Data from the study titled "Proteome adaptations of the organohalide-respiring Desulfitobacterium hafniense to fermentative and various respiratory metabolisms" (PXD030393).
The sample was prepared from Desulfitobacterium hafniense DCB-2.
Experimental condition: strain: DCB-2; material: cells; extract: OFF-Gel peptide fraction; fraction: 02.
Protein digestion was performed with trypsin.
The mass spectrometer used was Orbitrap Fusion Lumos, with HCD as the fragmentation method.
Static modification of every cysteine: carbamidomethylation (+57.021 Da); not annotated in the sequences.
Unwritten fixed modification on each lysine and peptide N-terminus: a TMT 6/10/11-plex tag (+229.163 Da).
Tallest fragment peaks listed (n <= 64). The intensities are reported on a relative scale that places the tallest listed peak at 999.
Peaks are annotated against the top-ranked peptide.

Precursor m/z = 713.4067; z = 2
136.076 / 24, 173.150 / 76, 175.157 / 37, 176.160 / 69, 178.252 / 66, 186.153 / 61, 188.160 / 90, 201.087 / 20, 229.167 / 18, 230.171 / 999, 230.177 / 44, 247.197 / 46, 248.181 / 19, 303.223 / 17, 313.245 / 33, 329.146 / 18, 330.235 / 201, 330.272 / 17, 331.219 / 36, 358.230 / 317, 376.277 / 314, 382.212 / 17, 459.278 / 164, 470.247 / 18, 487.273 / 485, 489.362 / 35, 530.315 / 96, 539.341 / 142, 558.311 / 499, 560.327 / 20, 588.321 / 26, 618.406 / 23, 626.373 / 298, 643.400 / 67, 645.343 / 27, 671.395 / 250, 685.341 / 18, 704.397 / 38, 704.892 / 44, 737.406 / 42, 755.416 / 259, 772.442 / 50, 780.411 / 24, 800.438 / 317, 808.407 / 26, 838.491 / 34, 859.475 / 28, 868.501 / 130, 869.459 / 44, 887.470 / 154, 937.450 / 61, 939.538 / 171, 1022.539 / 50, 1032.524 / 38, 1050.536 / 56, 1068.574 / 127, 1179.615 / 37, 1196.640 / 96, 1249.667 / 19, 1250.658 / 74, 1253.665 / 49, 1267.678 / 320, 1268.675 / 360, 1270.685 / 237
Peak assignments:
* 136.076 = immonium Y
* 201.087 = int EA
* 230.171 = cleaved tag
* 330.235 = a(1)
* 358.230 = b(1)
* 376.277 = y(1)
* 459.278 = a(2)
* 470.247 = b(2)-NH3
* 487.273 = b(2)
* 530.315 = a(3)
* 539.341 = y(2)
* 558.311 = b(3)
* 626.373 = y(3)
* 643.400 = a(4)
* 671.395 = b(4)
* 704.397 = precursor-H2O^2
* 704.892 = precursor-NH3^2
* 737.406 = y(4)-H2O
* 755.416 = y(4)
* 772.442 = a(5)
* 800.438 = b(5)
* 859.475 = a(6)
* 868.501 = y(5)
* 869.459 = b(6)-H2O
* 887.470 = b(6)
* 939.538 = y(6)
* 1022.539 = a(7)
* 1032.524 = b(7)-H2O
* 1050.536 = b(7)
* 1068.574 = y(7)
ID: QEAIESYK
Assignment confidence: confident
Chemical formula: C58[13C]8H106N12[15N]2O20 | Explained intensity: 72% | Bonds covered: 7 of 7 | Protein: Tetratricopeptide TPR_2 repeat protein (Dhaf_3919, B8FSE6) | Residues: 358-365 | Protein's organism: Desulfitobacterium hafniense | Measured neutral mass: 1424.799 Da | Order not shown by the fragments: none